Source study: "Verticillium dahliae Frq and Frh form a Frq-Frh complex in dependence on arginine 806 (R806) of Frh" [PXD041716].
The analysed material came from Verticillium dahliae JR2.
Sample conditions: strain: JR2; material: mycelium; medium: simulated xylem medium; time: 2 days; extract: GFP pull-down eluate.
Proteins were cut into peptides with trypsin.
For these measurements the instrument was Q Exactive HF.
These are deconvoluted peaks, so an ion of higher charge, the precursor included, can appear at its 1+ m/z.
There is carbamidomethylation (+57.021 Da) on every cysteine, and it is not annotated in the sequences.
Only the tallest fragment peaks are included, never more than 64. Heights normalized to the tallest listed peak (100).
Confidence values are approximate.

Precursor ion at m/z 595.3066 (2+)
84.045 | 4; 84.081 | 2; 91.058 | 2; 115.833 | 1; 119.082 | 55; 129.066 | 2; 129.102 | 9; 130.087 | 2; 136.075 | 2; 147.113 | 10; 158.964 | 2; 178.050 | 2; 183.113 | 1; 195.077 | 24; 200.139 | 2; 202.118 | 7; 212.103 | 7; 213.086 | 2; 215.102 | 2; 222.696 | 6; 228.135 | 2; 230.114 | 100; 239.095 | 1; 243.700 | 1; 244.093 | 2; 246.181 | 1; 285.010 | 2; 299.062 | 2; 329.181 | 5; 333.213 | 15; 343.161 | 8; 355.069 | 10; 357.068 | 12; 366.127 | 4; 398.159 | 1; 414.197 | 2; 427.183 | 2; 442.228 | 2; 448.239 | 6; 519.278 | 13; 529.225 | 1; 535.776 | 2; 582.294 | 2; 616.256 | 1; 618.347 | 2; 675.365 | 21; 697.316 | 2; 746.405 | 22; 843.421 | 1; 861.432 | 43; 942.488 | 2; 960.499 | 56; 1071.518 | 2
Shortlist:
  TQVDAGVADSVK (99%)
Mass error: +0.0 ppm
Cleavages seen: 10 of 11
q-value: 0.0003
Interpreted peaks: 147.11 y1; 246.18 y2; 333.21 y3; 448.24 y4; 519.28 y5; 618.35 y6; 675.37 y7; 746.41 y8; 861.43 y9; 960.50 y10; 230.11 b2; 329.18 b3; 129.10 y1-H2O; 130.09 y1-NH3; 843.42 y9-H2O; 942.49 y10-H2O; 535.78 y11-H2O 2+; 212.10 b2-H2O; 213.09 b2-NH3; 427.18 b4-NH3; 202.12 a2; 129.07 int. AG; 200.14 int. QV-CO; 215.10 int. VD; 228.14 int. QV; 244.09 int. DAG; 343.16 int. QVD; 414.20 int. QVDA; 84.05 imm Q-NH3; 84.08 imm K-NH3